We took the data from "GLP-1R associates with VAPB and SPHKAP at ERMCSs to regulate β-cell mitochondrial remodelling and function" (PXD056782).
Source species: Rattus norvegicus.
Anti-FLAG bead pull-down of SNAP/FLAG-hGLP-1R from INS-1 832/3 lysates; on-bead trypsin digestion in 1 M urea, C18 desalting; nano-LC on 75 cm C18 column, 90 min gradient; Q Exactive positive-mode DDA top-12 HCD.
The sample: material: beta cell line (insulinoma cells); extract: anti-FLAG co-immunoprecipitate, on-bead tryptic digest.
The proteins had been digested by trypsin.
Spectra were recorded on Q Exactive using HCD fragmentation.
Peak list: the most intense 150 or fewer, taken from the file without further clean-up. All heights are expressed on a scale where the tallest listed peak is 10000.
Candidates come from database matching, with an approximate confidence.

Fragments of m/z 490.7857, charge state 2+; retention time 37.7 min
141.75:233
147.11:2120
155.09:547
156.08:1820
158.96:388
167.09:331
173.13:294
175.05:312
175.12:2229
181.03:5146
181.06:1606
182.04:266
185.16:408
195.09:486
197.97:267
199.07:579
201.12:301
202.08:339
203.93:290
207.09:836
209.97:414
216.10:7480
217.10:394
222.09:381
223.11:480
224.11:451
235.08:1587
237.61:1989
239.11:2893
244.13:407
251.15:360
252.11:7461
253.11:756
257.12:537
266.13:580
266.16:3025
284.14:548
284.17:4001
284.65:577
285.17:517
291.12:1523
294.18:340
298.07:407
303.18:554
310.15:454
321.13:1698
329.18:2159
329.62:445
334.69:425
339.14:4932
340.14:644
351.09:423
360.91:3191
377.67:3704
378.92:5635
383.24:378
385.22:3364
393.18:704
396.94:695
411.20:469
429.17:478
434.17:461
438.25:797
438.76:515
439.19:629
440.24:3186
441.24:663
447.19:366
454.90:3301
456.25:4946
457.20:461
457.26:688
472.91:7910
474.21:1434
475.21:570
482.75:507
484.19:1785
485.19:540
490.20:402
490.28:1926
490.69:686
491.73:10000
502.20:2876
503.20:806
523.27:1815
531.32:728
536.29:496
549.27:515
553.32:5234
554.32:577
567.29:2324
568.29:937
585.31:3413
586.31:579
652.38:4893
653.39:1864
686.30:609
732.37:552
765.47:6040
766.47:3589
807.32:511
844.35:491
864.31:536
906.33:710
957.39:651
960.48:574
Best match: SQLVIHQR - 0.99
Mods: none | Calculated mass: 979.5563 Da | Error: +0.5 ppm | Share of listed intensity explained: 24% | Order taken from the database: S1-Q2
Peak identities:
y1 +R: 175.12
y2 +Q: 303.18
y3 +H: 440.24
y4 +I: 553.32
y5 +V: 652.38
y6 +L: 765.47
y6++: 383.24
b2 +SQ: 216.10
b3 +L: 329.18
y4-NH3: 536.29
y7-NH3++: 438.76
b2-NH3: 199.07
b2 isotope: 217.10
y3 isotope: 441.24
y4 isotope: 554.32
y5 isotope: 653.39
y6 isotope: 766.47